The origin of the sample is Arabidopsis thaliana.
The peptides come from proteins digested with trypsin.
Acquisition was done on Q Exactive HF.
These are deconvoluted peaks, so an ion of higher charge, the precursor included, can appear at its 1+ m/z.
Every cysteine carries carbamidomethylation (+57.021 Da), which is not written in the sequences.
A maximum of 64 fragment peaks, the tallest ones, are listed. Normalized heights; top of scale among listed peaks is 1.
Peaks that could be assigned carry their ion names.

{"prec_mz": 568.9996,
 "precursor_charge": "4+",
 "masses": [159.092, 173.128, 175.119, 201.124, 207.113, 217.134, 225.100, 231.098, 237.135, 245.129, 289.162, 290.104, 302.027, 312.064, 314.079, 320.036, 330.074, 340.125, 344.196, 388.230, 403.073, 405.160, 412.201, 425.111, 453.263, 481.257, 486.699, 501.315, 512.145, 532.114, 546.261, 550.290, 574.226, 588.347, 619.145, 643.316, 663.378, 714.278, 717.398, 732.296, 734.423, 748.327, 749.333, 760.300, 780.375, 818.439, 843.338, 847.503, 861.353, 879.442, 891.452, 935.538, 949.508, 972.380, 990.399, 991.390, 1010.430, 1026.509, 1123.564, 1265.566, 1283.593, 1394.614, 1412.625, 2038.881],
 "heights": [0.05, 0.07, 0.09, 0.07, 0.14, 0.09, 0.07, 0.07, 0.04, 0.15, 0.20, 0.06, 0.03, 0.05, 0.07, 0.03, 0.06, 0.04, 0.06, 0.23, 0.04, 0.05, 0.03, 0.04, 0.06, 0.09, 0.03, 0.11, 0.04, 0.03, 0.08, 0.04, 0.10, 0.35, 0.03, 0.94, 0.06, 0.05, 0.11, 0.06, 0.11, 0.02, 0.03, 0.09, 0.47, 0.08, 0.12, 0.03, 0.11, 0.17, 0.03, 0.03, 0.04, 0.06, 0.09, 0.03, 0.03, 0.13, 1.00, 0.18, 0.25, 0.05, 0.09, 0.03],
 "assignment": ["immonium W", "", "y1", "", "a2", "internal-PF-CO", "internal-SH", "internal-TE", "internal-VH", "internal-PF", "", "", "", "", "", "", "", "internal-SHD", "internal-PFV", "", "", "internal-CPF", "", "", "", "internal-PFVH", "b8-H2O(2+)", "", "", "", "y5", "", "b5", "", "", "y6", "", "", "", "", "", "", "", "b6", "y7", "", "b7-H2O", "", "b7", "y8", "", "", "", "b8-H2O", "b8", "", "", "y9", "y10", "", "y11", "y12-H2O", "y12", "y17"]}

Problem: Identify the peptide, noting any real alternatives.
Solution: AYSHDWTECPFVHPGENAR
Match confidence: near certain